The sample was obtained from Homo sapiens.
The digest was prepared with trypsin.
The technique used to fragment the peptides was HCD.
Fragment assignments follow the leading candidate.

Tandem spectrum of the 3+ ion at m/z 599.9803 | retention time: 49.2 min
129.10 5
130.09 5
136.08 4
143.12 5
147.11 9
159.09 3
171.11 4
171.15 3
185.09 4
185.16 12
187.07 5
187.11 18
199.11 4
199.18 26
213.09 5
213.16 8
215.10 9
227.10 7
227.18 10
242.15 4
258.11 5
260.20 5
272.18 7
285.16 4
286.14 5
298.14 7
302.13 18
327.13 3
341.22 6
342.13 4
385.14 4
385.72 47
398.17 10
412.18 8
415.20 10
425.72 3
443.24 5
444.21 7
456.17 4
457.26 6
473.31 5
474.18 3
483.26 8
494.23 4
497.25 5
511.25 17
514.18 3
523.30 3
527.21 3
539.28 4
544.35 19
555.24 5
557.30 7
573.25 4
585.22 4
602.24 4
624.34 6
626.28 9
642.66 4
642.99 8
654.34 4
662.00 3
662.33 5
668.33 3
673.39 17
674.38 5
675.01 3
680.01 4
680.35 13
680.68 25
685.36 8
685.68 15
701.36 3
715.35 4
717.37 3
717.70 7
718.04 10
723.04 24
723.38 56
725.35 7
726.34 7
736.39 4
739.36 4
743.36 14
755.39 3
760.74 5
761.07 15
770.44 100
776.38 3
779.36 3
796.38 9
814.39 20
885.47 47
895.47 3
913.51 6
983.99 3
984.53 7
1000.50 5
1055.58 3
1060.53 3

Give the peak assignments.
147.11 (y1); 260.20 (y2); 473.31 (y4); 544.35 (y5); 673.39 (y6); 770.44 (y7); 385.72 (y7 2+); 885.47 (y8); 443.24 (y8 2+); 984.53 (y9); 213.16 (b2); 341.22 (b3); 557.30 (b5); 743.36 (b7); 814.39 (b8); 129.10 (y1-H2O); 130.09 (y1-NH3); 539.28 (b5-H2O); 725.35 (b7-H2O); 796.38 (b8-H2O); 185.16 (a2); 258.11 (int. GEA); 285.16 (int. ANV); 286.14 (int. AVD); 298.14 (int. PEA); 342.13 (int. DPE); 412.18 (int. PEAN); 511.25 (int. PEANV); 624.34 (int. PEANVI)

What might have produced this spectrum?
VLQSEGEAVDPEANVIK (0.99)

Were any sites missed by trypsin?
Missed sites: 0.

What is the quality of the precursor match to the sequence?
The expected m/z is 599.9791, making the error +1.9 ppm.